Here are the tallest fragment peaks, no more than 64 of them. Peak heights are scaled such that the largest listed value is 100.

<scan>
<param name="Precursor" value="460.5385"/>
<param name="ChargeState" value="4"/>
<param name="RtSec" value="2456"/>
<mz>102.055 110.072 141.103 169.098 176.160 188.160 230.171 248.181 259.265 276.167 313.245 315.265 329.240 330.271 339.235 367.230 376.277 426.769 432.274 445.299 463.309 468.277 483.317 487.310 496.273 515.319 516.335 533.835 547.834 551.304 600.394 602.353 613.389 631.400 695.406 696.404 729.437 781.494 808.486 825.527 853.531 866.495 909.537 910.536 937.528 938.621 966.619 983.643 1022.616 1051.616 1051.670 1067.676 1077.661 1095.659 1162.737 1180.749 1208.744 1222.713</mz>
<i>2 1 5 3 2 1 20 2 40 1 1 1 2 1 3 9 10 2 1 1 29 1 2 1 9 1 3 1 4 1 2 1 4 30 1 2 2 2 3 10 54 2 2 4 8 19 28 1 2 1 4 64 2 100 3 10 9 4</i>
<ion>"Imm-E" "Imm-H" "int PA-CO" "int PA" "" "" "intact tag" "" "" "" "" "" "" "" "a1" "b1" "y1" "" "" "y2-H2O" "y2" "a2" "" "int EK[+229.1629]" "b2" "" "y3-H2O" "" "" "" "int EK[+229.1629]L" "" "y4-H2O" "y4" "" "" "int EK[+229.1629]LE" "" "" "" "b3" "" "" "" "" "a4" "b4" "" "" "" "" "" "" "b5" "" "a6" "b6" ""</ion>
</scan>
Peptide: [+229.1629]-HEK[+229.1629]LEIPASK[+229.1629] (confidence 0.99)
Monoisotopic mass: 1838.1234 Da
Error: +0.8 ppm
Intensity explained: 66%
From protein: Small ribosomal subunit protein uS8 (rpsH, P12879)
Location: 22-31
Species: Bacillus subtilis
Neutral mass: 1838.125 Da
Residues the ladder does not order: P7-A8

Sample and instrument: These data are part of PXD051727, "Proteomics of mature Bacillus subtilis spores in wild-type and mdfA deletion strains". Derived from Bacillus subtilis PY79. Proteins were subjected to digestion with trypsin. Instrument of acquisition: Orbitrap Fusion.